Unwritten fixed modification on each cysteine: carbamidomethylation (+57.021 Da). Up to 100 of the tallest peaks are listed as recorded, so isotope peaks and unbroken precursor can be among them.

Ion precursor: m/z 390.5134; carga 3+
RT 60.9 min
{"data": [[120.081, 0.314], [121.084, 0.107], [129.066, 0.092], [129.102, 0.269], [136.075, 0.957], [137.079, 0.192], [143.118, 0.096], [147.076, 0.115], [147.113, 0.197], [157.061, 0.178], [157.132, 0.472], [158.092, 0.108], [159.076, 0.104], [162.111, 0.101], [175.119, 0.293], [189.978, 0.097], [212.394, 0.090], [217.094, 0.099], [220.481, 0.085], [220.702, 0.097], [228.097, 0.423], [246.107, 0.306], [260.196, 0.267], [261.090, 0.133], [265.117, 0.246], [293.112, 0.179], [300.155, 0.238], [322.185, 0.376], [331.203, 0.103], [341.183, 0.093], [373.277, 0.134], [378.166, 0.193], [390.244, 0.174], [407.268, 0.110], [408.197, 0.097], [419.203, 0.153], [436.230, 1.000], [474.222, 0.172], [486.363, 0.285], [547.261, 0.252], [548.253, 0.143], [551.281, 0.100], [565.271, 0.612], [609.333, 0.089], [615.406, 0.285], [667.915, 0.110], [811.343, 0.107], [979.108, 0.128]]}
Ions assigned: 120.081 [immonium F], 147.076 [a2], 157.061 [b2-H2O], 158.092 [y1-NH3], 159.076 [int SA], 175.119 [y1], 228.097 [b3-H2O], 246.107 [b3], 261.090 [int ME], 300.155 [int ALD], 322.185 [y2], 341.183 [b4-H2O], 419.203 [y3-NH3], 436.230 [y3], 474.222 [b5], 547.261 [y4-H2O], 548.253 [y4-NH3], 565.271 [y4], 811.343 [y6]
Assignment: SSALDMENFR
Confidence: 0.99
PTMs: none | Chemical formula: C48H76N14O18S | Explained intensity: 48% | Bond coverage: 7 of 9 | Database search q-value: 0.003 | Source protein: Inter-alpha-trypsin inhibitor heavy chain H2 (ITIH2, P19823) | Taxon: Homo sapiens | Precursor neutral mass: 1168.518 Da | Order not fixed by the main ion series: S1-A3

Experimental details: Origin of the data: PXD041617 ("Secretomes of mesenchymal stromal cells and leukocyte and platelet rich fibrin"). The sample was prepared from Homo sapiens. The proteins had been digested by trypsin. Setup: LTQ Orbitrap Elite, HCD.